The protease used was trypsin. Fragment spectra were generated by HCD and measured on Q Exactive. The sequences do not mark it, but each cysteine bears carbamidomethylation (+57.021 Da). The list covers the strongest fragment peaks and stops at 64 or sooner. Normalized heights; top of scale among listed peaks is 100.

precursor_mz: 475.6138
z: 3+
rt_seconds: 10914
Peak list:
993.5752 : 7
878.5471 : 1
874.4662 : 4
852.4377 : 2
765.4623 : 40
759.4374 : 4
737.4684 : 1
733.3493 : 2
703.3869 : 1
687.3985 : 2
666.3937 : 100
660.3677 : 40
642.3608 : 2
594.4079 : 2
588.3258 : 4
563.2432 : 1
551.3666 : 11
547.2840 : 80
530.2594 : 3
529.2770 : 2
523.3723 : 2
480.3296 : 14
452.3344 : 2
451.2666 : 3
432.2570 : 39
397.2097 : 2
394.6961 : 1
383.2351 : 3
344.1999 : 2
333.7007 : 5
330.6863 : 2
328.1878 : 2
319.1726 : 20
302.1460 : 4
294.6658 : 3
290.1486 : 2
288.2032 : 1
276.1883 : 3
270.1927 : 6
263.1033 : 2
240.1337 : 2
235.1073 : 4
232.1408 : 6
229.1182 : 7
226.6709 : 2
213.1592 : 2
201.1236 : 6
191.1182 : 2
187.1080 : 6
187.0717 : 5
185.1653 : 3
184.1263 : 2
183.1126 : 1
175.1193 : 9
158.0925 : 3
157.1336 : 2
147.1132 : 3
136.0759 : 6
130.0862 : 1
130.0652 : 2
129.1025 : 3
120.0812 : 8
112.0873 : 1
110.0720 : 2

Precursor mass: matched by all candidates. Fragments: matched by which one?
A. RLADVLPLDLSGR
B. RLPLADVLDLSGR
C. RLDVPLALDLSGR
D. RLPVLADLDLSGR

Candidate B: RLPLADVLDLSGR. Number of matched b and y ions: 12 for A, 20 for B, 12 for C and 13 for D.

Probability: 99%
Peak annotations:
* 175.1193 = y1
* 232.1408 = y2
* 319.1726 = y3
* 432.2570 = y4
* 547.2840 = y5
* 660.3677 = y6
* 330.6863 = y6++
* 759.4374 = y7
* 874.4662 = y8
* 270.1927 = b2
* 184.1263 = b3++
* 480.3296 = b4
* 551.3666 = b5
* 276.1883 = b5++
* 666.3937 = b6
* 333.7007 = b6++
* 765.4623 = b7
* 383.2351 = b7++
* 878.5471 = b8
* 993.5752 = b9
* 158.0925 = y1-NH3
* 302.1460 = y3-NH3
* 529.2770 = y5-H2O
* 530.2594 = y5-NH3
* 642.3608 = y6-H2O
* 452.3344 = a4
* 523.3723 = a5
* 737.4684 = a7
* 183.1126 = int LS-H2O
* 185.1653 = int VL-CO
* 187.0717 = int AD
* 201.1236 = int LS
* 213.1592 = int VL
* 229.1182 = int LD
* 328.1878 = int DVL
* 397.2097 = int PLAD
* 112.0873 = immonium R-NH3